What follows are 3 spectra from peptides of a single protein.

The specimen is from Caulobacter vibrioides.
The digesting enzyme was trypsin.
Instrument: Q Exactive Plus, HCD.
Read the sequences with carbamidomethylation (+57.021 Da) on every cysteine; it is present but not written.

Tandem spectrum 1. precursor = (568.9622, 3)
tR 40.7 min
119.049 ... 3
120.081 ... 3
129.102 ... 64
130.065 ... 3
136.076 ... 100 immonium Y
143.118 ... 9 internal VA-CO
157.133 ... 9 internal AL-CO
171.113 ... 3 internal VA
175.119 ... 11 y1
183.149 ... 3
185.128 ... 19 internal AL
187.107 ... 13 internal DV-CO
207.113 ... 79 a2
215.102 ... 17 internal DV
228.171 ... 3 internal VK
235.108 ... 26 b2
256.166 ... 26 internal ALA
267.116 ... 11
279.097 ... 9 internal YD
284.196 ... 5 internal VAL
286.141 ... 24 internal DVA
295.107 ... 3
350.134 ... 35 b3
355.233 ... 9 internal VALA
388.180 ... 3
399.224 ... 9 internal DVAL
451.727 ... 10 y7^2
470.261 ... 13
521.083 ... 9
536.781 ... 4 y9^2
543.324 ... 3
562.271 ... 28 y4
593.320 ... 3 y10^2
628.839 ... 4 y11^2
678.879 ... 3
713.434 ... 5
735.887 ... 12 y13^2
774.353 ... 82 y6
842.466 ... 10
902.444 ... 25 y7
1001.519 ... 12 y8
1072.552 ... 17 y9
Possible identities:
  AYDVALAVKPDWSNR | 99%

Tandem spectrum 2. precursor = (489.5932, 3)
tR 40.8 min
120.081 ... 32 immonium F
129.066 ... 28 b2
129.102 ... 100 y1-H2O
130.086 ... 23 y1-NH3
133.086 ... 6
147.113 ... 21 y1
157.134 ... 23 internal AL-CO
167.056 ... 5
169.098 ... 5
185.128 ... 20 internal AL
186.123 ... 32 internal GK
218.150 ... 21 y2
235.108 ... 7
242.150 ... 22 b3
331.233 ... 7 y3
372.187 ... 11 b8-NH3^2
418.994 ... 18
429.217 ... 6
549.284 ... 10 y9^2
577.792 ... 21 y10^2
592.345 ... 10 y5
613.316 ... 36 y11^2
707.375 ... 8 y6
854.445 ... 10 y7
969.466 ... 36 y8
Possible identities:
  GALAGKDFDFNLAK | 99%

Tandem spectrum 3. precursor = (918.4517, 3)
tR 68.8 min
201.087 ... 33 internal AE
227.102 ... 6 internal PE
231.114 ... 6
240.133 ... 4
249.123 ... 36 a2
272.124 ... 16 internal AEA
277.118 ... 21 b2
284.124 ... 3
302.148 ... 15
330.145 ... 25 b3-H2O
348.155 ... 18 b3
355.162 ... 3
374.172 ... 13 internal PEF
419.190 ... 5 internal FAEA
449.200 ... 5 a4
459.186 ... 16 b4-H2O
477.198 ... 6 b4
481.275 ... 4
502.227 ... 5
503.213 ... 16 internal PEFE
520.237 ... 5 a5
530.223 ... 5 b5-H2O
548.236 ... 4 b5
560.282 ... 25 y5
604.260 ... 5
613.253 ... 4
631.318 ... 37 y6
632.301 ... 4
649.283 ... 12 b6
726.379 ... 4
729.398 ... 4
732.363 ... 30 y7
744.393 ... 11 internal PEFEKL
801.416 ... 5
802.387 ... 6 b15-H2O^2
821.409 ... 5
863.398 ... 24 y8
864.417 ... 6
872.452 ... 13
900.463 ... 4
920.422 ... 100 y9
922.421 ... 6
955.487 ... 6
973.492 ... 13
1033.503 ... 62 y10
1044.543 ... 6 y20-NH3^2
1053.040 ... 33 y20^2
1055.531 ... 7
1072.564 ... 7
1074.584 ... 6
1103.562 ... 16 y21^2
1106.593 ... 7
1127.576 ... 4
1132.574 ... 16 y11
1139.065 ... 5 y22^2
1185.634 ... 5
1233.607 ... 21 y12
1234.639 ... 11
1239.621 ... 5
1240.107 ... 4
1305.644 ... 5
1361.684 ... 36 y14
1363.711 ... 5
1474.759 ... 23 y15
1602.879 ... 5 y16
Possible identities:
  EFAEATPEFEKLGATVIGMTAGNVDR | 99%

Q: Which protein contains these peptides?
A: thioredoxin-dependent peroxiredoxin (CCNA_01745, A0A0H3C7B2).

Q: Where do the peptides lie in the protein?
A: GALAGKDFDFNLAK (36-49), EFAEATPEFEKLGATVIGMTAGNVDR (75-100), AYDVALAVKPDWSNR (125-139).

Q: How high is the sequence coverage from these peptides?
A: 55 of 177 residues (31%).